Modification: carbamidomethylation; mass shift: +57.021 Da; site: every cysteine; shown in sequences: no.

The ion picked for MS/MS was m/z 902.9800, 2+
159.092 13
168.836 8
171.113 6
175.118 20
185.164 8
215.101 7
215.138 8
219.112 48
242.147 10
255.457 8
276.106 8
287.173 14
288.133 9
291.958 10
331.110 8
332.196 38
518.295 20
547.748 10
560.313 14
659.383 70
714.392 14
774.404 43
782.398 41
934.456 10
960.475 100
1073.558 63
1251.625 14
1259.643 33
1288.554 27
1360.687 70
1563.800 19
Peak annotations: 175.118: y(1) +R; 560.313: y(5); 659.383: y(6) +V; 774.404: y(7) +N[Deamidated]; 960.475: y(9) +GE; 1073.558: y(10) +I; 1259.643: y(11) +W; 1360.687: y(12) +T; 219.112: b(2) +FA; 332.196: b(3) +L; 714.392: b(6)-H2O; 171.113: int IG; 215.101: int N[Deamidated]V; 215.138: int IT; 288.133: int TW; 159.092: imm(W)
Candidate: FALITWIGEN[Deamidated]VSGLQR
Certainty: near certain, 99%
Modifications: deamidation on N10; Formula: C83H129N21O24; Monoisotopic mass: 1803.9519 Da; Intensity explained: 72%

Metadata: Organism: Homo sapiens. The sample: material: monocyte culture supernatant (secretome); method: SDS-PAGE in-gel digest, nanoLC-MS/MS Q Exactive HCD, label-free. The enzyme used for digestion was trypsin. Fragmentation method: HCD.